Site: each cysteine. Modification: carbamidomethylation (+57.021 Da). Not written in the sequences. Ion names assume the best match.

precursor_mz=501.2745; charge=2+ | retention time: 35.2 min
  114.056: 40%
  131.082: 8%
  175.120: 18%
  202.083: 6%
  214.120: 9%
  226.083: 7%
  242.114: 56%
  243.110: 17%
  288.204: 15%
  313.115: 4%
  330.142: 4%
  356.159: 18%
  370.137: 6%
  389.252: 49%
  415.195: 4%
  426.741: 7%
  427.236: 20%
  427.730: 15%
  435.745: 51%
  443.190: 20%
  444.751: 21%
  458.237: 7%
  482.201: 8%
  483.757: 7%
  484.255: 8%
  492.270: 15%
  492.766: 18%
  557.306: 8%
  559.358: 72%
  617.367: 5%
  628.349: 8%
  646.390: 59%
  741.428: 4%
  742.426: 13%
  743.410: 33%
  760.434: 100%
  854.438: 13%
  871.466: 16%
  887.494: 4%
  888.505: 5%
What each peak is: 114.056 is b1+, 175.120 is y1+, 202.083 is internal NS, 214.120 is a2+, 242.114 is b2+, 243.110 is internal QN, 288.204 is y2+, 330.142 is internal QNS, 356.159 is b3+, 389.252 is y3+, 415.195 is a4+, 435.745 is y8-H2O++, 443.190 is b4+, 444.751 is y8++, 482.201 is b5-H2O+, 492.270 is precursor-H2O++, 492.766 is precursor-NH3++, 559.358 is y5+, 646.390 is y6+, 742.426 is y7-H2O+, 743.410 is y7-NH3+, 760.434 is y7+, 871.466 is y8-NH3+
Putative peptide: [Acetyl]-AQNSGLTLR
Confidence: firm
PTMs: acetylation on the N-terminus
Calculated mass: 1000.5302 Da
Error: +4.3 ppm
Source protein: Fanconi anemia group G protein (FANCG, O15287)
Position in protein: 30-38
Measured neutral mass: 1000.534 Da

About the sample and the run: Source species: Homo sapiens. The fragments were produced by HCD.